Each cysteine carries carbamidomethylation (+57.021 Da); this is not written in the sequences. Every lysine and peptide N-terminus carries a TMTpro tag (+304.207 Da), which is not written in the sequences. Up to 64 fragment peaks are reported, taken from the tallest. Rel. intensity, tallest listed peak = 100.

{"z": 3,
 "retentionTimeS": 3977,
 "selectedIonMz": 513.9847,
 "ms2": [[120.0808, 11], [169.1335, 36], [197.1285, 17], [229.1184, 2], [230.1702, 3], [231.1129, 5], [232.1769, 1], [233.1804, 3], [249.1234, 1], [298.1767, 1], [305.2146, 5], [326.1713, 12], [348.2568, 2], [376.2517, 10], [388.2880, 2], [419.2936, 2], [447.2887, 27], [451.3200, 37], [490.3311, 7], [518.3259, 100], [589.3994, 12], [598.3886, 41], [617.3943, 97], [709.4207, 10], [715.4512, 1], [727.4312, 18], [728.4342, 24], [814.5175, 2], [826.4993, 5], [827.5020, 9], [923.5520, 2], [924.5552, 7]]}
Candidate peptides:
#1 AAAVPVEFK - 99%
Molecular formula: C60[13C]14H120N12[15N]4O18 | Theoretical neutral mass: 1538.9318 Da | Precursor error: +0.3 ppm | Species: Rattus norvegicus | Observed mass: 1538.932 Da
Assigned peaks: 120.0808 imm. F | 169.1335 VP-CO internal | 197.1285 VP internal | 229.1184 VE internal | 305.2146 whole tag | 326.1713 PVE internal | 348.2568 a1 | 376.2517 b1 | 419.2936 a2 | 447.2887 b2 | 451.3200 y1 | 490.3311 a3 | 518.3259 b3 | 589.3994 a4 | 598.3886 y2 | 617.3943 b4 | 709.4207 y3-H2O | 727.4312 y3 | 826.4993 y4 | 923.5520 y5 | 924.5552 b7-H2O

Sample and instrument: Sample origin: Rattus norvegicus. The sample: material: hippocampus; time: aged (70 weeks old at start); tmt mix: ethanol gavage and water gavage rats; fraction: 7. The digest was prepared with trypsin. The experiment used Q Exactive HF as its mass spectrometer.